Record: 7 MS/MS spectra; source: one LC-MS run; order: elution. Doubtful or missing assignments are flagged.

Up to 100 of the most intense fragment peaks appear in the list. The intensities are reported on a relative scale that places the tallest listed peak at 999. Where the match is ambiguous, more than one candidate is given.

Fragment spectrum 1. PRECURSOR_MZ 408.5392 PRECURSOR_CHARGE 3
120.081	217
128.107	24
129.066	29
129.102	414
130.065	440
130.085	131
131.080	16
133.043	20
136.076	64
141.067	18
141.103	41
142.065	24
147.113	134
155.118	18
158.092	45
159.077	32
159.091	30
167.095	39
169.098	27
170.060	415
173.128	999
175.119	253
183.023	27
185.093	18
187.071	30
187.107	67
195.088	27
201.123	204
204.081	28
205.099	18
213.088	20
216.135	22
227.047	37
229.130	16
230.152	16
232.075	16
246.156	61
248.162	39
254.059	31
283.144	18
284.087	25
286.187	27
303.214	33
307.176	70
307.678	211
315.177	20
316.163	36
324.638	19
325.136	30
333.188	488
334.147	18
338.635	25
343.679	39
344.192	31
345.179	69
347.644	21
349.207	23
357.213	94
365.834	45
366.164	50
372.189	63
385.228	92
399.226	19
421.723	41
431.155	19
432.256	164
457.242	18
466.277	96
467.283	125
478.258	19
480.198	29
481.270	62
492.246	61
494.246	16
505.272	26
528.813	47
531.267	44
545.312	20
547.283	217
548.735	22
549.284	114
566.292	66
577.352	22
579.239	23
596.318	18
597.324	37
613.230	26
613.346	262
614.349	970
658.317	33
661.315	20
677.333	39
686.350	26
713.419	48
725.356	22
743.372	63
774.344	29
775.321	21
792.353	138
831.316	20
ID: KSQ[Deamidated]FGQDVSAR
Chance of being right: 95%
Intensity explained: 23% | Bonds covered: 8 of 10
Peak annotations:
| m/z | ion |
|---|---|
| 175.119 | y1 |
| 246.156 | y2 |
| 333.188 | y3 |
| 167.095 | y3++ |
| 432.256 | y4 |
| 547.283 | y5 |
| 216.135 | b2 |
| 345.179 | b3 |
| 492.246 | b4 |
| 677.333 | b6 |
| 792.353 | b7 |
| 158.092 | y1-NH3 |
| 229.130 | y2-NH3 |
| 315.177 | y3-H2O |
| 316.163 | y3-NH3 |
| 658.317 | y6-NH3 |
| 774.344 | b7-H2O |
| 775.321 | b7-NH3 |
| 120.081 | immonium F |

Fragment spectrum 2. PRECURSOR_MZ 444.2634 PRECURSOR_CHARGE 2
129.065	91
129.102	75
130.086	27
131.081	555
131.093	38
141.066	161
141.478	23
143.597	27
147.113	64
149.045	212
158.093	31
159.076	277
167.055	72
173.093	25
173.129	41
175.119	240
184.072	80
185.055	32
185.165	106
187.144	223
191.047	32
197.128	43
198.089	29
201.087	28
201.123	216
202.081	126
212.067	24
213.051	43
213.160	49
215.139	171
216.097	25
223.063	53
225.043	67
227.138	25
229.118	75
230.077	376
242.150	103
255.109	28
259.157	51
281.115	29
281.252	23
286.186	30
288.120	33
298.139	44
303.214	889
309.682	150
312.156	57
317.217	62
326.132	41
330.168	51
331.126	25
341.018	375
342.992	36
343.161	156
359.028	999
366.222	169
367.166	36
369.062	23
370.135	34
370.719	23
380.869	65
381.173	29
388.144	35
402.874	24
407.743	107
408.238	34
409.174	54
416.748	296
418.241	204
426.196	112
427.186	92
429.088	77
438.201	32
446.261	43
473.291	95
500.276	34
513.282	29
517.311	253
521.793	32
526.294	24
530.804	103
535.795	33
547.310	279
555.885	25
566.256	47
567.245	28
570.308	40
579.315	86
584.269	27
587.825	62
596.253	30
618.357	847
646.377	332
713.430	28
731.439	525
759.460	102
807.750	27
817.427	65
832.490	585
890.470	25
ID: GAIVTQ[Deamidated]GLK
Chance of being right: 80%
Peak annotations:
| m/z | ion |
|---|---|
| 147.113 | y1 |
| 317.217 | y3 |
| 446.261 | y4 |
| 547.310 | y5 |
| 646.377 | y6 |
| 759.460 | y7 |
| 129.065 | b2 |
| 242.150 | b3 |
| 129.102 | y1-H2O |
| 130.086 | y1-NH3 |

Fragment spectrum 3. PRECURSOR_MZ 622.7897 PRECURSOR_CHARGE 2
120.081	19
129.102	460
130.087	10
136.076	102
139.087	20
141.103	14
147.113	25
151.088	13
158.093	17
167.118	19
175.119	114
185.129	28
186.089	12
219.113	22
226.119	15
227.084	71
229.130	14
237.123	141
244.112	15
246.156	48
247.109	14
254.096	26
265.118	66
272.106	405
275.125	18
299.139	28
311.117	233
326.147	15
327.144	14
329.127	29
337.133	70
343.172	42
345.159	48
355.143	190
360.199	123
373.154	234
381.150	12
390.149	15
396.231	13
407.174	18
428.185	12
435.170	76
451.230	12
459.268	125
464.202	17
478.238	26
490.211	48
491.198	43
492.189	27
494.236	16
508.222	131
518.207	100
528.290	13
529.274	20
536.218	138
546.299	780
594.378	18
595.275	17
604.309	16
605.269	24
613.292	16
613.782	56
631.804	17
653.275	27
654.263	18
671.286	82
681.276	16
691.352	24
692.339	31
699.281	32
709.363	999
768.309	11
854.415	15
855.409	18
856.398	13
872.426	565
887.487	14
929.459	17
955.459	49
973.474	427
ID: C[Pyro-carbamidomethyl]KTYYSVNAR
Chance of being right: 75%
Peak annotations:
| m/z | ion |
|---|---|
| 175.119 | y1 |
| 246.156 | y2 |
| 360.199 | y3 |
| 459.268 | y4 |
| 546.299 | y5 |
| 709.363 | y6 |
| 872.426 | y7 |
| 973.474 | y8 |
| 272.106 | b2 |
| 373.154 | b3 |
| 536.218 | b4 |
| 699.281 | b5 |
| 158.093 | y1-NH3 |
| 229.130 | y2-NH3 |
| 343.172 | y3-NH3 |
| 528.290 | y5-H2O |
| 529.274 | y5-NH3 |
| 691.352 | y6-H2O |
| 692.339 | y6-NH3 |
| 854.415 | y7-H2O |
| 955.459 | y8-H2O |
| 478.238 | y8-H2O++ |
| 254.096 | b2-H2O |
| 355.143 | b3-H2O |
| 518.207 | b4-H2O |
| 681.276 | b5-H2O |
| 768.309 | b6-H2O |
| 244.112 | a2 |
| 345.159 | a3 |
| 508.222 | a4 |
| 671.286 | a5 |
| 613.782 | prec-H2O++ |
| 186.089 | int(NA) |
| 237.123 | int(TY-CO) |
| 247.109 | int(TY-H2O) |
| 265.118 | int(TY) |
| 428.185 | int(TYY) |
| 136.076 | immonium Y |

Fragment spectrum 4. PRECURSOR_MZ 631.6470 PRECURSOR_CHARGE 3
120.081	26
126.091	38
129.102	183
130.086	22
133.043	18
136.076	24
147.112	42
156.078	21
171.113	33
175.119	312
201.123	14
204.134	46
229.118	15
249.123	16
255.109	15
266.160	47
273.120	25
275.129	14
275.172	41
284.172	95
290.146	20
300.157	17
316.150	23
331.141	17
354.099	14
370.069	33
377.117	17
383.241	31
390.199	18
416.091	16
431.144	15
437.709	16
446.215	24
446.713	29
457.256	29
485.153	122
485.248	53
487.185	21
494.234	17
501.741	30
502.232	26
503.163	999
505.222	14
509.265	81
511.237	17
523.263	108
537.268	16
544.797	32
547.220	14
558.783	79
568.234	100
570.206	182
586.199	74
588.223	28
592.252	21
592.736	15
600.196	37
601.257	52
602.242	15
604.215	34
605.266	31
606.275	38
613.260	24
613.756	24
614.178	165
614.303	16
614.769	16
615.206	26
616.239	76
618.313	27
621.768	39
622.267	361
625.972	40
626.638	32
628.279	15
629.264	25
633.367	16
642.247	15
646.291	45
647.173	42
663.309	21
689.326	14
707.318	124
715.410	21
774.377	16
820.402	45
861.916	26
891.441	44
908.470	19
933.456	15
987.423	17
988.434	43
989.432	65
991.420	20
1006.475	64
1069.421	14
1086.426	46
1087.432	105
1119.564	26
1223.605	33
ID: [Acetyl]-KC[Carbamidomethyl]SEVKIDAITTDDAGK
Chance of being right: 90%
Intensity explained: 20% | Bonds covered: 15 of 16
Peak annotations:
| m/z | ion |
|---|---|
| 147.112 | y1 |
| 204.134 | y2 |
| 275.172 | y3 |
| 390.199 | y4 |
| 505.222 | y5 |
| 606.275 | y6 |
| 707.318 | y7 |
| 820.402 | y8 |
| 891.441 | y9 |
| 1006.475 | y10 |
| 1119.564 | y11 |
| 861.916 | y16++ |
| 171.113 | b1 |
| 331.141 | b2 |
| 547.220 | b4 |
| 646.291 | b5 |
| 774.377 | b6 |
| 501.741 | b8++ |
| 537.268 | b9++ |
| 129.102 | y1-H2O |
| 130.086 | y1-NH3 |
| 437.709 | y9-NH3++ |
| 989.432 | y10-NH3 |
| 628.279 | b5-H2O |
| 629.264 | b5-NH3 |
| 625.972 | prec-NH3+++ |
| 133.043 | immonium C(cam) |

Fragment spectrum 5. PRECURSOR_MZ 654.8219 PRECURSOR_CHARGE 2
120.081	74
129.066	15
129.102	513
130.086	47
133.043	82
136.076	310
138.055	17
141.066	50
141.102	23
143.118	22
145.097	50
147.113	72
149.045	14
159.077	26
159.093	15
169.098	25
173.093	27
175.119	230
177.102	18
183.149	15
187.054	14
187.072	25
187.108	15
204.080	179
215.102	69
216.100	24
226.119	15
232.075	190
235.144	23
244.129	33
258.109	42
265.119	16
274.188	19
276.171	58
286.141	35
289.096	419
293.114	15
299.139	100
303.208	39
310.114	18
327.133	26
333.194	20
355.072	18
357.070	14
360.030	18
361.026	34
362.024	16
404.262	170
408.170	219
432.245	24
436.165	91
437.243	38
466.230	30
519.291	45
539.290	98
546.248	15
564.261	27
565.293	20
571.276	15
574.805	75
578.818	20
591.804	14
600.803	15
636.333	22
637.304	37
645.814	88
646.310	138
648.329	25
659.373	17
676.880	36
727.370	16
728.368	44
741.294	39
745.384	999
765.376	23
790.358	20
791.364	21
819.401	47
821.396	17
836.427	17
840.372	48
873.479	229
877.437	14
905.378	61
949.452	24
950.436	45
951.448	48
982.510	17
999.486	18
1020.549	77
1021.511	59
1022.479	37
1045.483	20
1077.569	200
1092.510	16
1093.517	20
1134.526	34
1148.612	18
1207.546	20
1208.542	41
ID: C[Carbamidomethyl]AGFKPEDTKR
Chance of being right: 99%
Intensity explained: 59% | Bonds covered: 9 of 10 | Cleavage: one end was not made by the enzyme
Peak annotations:
| m/z | ion |
|---|---|
| 175.119 | y1 |
| 404.262 | y3 |
| 519.291 | y4 |
| 648.329 | y5 |
| 745.384 | y6 |
| 873.479 | y7 |
| 437.243 | y7++ |
| 1020.549 | y8 |
| 1077.569 | y9 |
| 539.290 | y9++ |
| 1148.612 | y10 |
| 574.805 | y10++ |
| 232.075 | b2 |
| 289.096 | b3 |
| 436.165 | b4 |
| 564.261 | b5 |
| 790.358 | b7 |
| 905.378 | b8 |
| 1134.526 | b10 |
| 727.370 | y6-H2O |
| 546.248 | b5-H2O |
| 133.043 | a1 |
| 204.080 | a2 |
| 408.170 | a4 |
| 645.814 | prec-H2O++ |
| 646.310 | prec-NH3++ |
| 129.066 | int(AG) |
| 276.171 | int(FK) |
| 333.194 | int(GFK) |
| 571.276 | int(PEDTK) |
| 120.081 | immonium F |

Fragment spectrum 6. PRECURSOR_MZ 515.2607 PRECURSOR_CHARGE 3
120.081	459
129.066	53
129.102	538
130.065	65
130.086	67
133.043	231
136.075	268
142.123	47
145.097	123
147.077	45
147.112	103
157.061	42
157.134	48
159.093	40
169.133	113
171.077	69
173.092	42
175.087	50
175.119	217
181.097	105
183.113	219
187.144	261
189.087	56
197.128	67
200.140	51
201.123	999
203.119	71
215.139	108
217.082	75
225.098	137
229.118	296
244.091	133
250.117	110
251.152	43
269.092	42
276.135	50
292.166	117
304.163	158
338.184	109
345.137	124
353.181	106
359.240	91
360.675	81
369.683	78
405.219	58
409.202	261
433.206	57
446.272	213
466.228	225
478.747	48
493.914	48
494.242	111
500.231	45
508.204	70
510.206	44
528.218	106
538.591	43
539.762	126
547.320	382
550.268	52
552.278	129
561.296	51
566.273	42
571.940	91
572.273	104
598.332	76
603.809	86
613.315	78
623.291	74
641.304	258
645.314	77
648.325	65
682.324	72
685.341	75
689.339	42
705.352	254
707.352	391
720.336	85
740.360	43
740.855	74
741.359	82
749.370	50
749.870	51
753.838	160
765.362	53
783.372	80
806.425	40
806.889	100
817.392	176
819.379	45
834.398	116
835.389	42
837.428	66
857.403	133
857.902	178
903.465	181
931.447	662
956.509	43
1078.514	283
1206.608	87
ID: TW[Oxidation]SHLPVC[Carbamidomethyl]TSALR
Chance of being right: 65%
Other contenders: TWSH[Oxidation]LPVC[Carbamidomethyl]TSALR (5%)
The doubt is over which residue is modified.
Peak annotations under the best match:
| m/z | ion |
|---|---|
| 175.119 | y1 |
| 359.240 | y3 |
| 446.272 | y4 |
| 547.320 | y5 |
| 707.352 | y6 |
| 806.425 | y7 |
| 903.465 | y8 |
| 528.218 | b4 |
| 641.304 | b5 |
| 369.683 | b6++ |
| 837.428 | b7 |
| 689.339 | y6-H2O |
| 510.206 | b4-H2O |
| 623.291 | b5-H2O |
| 360.675 | b6-H2O++ |
| 276.135 | a2 |
| 133.043 | immonium C(cam) |
| 159.093 | immonium W |

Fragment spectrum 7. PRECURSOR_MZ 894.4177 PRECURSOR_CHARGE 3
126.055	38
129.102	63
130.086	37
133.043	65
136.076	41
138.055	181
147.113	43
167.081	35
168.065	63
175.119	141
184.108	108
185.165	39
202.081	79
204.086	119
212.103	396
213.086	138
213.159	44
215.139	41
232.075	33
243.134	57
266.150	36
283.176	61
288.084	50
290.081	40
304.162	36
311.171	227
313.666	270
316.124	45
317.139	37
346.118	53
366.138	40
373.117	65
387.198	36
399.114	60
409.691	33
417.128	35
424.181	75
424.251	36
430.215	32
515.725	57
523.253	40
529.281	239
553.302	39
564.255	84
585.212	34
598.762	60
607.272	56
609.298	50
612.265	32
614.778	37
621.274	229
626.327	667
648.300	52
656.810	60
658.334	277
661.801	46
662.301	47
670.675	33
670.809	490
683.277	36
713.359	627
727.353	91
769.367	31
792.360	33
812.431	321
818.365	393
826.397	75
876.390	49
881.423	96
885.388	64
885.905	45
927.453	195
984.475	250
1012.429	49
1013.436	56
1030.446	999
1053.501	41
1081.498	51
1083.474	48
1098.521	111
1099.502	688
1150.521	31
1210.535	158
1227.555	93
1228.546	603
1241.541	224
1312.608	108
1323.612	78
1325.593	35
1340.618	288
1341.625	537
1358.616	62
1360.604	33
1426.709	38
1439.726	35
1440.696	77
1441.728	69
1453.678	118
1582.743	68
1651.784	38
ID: C[Carbamidomethyl]RIVEC[Carbamidomethyl]PDPNVLENGN[Deamidated]VSPPQER isolated at M+1
Chance of being right: 90%
Intensity explained: 69% | Bonds covered: 16 of 22
Peak annotations:
| m/z | ion |
|---|---|
| 175.119 | y1 |
| 304.162 | y2 |
| 626.327 | y5 |
| 313.666 | y5++ |
| 713.359 | y6 |
| 812.431 | y7 |
| 927.453 | y8 |
| 984.475 | y9 |
| 1098.521 | y10 |
| 1227.555 | y11 |
| 1439.726 | y13 |
| 317.139 | b2 |
| 658.334 | b5 |
| 818.365 | b6 |
| 409.691 | b6++ |
| 1030.446 | b8 |
| 515.725 | b8++ |
| 564.255 | b9++ |
| 1241.541 | b10 |
| 621.274 | b10++ |
| 1340.618 | b11 |
| 670.809 | b11++ |
| 1453.678 | b12 |
| 727.353 | b12++ |
| 1582.743 | b13 |
| 609.298 | y5-NH3 |
| 1081.498 | y10-NH3 |
| 1210.535 | y11-NH3 |
| 1323.612 | y12-NH3 |
| 1012.429 | b8-H2O |
| 612.265 | b10-H2O++ |
| 661.801 | b11-H2O++ |
| 662.301 | b11-NH3++ |
| 133.043 | a1 |
| 1312.608 | a11 |
| 184.108 | int(PN-CO) |
| 185.165 | int(IV-CO) |
| 212.103 | int(PN) |
| 213.086 | int(PD) |
| 213.159 | int(IV) |
| 215.139 | int(LE-CO) |
| 243.134 | int(LE) |
| 290.081 | int(EC[Carbamidomethyl]) |
| 311.171 | int(PNV) |
| 373.117 | int(C[Carbamidomethyl]PD) |
| 424.181 | int(PDPN) |
| 523.253 | int(PDPNV) |
| 553.302 | int(PNVLE) |
| 1013.436 | b8-H2O isotope |
| 1341.625 | b11 isotope |

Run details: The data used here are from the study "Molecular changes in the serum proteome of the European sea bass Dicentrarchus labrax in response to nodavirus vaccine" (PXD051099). This sample is of Dicentrarchus labrax origin. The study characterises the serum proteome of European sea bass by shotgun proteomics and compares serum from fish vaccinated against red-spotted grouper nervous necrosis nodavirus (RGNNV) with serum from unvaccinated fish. Recorded for this sample: material: blood serum. The peptides come from proteins digested with trypsin. Acquisition was done on Orbitrap Exploris 480.